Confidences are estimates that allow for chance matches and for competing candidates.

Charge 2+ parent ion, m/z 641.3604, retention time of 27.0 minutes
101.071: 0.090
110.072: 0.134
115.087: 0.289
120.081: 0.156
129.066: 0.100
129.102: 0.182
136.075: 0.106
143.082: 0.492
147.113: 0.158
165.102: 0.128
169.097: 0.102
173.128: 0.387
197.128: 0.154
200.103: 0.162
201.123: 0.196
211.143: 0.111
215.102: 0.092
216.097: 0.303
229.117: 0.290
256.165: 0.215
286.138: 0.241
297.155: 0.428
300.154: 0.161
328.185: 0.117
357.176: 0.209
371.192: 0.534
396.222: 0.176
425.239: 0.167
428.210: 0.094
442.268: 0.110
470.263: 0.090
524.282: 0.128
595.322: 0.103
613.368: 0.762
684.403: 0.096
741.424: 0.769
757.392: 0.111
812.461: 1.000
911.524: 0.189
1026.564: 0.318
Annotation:
| m/z | ion |
|---|---|
| 147.11 | y1 +K |
| 613.37 | y6 |
| 684.40 | y7 +A |
| 741.42 | y8 +G |
| 812.46 | y9 +A |
| 911.52 | y10 +V |
| 1026.56 | y11 +D |
| 143.08 | b2 +AA |
| 256.17 | b3 +L |
| 371.19 | b4 +D |
| 470.26 | b5 +V |
| 129.10 | y1-H2O |
| 201.12 | y2-NH3 |
| 115.09 | a2 |
| 442.27 | a5 |
| 129.07 | AG internal |
| 169.10 | AP internal |
| 200.10 | AQ internal |
| 215.10 | DV internal |
| 229.12 | LD internal |
| 286.14 | DVA internal |
| 297.16 | PAQ internal |
| 300.15 | ALD internal |
| 328.19 | LDV internal |
| 396.22 | PAQV internal |
| 101.07 | Imm-Q |
Best match: AALDVAGAPAQVAK, 99%
Theoretical neutral mass: 1280.7089 Da; Share of listed intensity explained: 76%; Bond coverage: 8 of 13; Measured neutral mass: 1280.706 Da; Termini: one end was not made by the enzyme

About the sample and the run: Digestion of the proteins employed trypsin. Which instrument and fragmentation? Q Exactive HF and HCD.